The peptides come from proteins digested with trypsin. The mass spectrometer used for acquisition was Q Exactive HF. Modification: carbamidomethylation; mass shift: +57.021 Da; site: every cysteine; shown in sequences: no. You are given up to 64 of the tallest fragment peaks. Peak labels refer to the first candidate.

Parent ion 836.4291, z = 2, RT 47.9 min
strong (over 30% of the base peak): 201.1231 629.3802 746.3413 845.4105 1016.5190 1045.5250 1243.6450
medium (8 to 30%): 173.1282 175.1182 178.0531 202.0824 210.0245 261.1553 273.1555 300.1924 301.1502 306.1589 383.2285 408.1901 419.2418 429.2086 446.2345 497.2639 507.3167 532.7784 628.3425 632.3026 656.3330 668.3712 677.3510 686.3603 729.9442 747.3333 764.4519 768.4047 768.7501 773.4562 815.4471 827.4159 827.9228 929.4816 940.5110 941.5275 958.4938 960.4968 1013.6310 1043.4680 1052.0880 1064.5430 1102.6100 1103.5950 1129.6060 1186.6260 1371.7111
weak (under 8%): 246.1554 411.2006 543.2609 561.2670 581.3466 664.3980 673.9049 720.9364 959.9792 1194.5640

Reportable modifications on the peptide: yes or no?
No reportable modification.

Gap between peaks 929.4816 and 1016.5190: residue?
Here the gap is 87.0374, a match for serine (S) with its residue mass of 87.0320.

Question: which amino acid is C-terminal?
Arginine (R).

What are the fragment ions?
{"175.12": "y(1)+", "306.16": "y(2)+", "419.24": "y(3)+", "629.38": "y(5)+", "815.45": "y(7)+", "929.48": "y(8)+", "1016.52": "y(9)+", "1129.61": "y(10)+", "1186.63": "y(11)+", "1243.65": "y(12)+", "1371.71": "y(13)+", "686.36": "y(13)++", "202.08": "b(3)+", "301.15": "b(4)+", "429.21": "b(5)+", "543.26": "b(7)+", "656.33": "b(8)+", "1043.47": "b(12)+", "677.35": "y(13)-H2O++", "411.20": "b(5)-H2O+", "273.16": "a(4)+", "628.34": "a(8)+", "827.42": "prec-H2O++", "827.92": "prec-NH3++", "173.13": "internal-IS-CO", "201.12": "internal-IS"}

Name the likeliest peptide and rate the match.
SGGVQGGISNGEPIIMR - 0.99

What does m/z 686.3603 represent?
What appears at m/z 686.3603 is y(13)++, namely the last 13 residues (QGGISNGEPIIMR), charge 2+.

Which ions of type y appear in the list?
y1, y2, y3, y5, y7, y8, y9, y10, y11, y12 and y13.